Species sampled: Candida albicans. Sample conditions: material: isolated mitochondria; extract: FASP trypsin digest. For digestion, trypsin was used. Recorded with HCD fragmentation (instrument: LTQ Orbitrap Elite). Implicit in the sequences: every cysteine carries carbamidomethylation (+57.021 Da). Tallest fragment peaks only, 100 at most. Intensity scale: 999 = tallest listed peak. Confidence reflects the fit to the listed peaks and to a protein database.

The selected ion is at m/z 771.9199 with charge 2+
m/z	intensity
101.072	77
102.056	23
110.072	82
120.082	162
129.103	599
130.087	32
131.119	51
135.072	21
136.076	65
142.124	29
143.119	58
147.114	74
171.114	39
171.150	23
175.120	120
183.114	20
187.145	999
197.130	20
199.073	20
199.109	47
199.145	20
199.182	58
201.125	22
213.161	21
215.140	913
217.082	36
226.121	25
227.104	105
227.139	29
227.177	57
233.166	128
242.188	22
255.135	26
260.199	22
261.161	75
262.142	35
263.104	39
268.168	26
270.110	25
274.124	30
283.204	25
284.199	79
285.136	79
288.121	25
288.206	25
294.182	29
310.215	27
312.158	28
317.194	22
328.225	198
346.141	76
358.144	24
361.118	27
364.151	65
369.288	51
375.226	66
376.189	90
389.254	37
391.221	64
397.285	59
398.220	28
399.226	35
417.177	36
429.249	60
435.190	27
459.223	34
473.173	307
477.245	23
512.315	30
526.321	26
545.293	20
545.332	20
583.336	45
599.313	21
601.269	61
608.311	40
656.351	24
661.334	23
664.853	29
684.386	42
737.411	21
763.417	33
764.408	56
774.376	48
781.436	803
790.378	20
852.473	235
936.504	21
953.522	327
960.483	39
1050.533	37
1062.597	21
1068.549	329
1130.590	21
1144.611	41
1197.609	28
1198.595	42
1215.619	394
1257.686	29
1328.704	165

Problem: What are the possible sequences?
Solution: TIIFDTAPTGHTLR
Certainty: 99%

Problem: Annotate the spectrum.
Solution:
mz,ion
110.072,imm H
120.082,imm F
171.114,internal PT-28
175.120,y1
187.145,a2
197.130,b2-18
199.073,internal DT-18
199.109,internal PT
199.182,internal II-28
215.140,b2
217.082,internal DT
227.177,internal II
233.166,internal IF-28
261.161,internal IF
263.104,internal FD
270.110,internal DTA-18
288.121,internal DTA
288.206,y2
310.215,b3-18
328.225,b3
346.141,internal FDT-18
364.151,internal FDT
376.189,internal IFD
389.254,y3
391.221,y7^2
435.190,internal FDTA
583.336,y5
599.313,y11-18^2
608.311,y11^2
664.853,y12^2
684.386,y6
764.408,y7-17
781.436,y7
852.473,y8
936.504,y9-17
953.522,y9
1050.533,y10-18
1068.549,y10
1197.609,y11-18
1198.595,y11-17
1215.619,y11
1328.704,y12

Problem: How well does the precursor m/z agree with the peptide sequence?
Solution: m/z calculated: 771.9174. Resulting error: +3.3 ppm.

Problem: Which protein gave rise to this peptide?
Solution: ATPase GET3 (GET3, P0CB54), residues 158 to 171.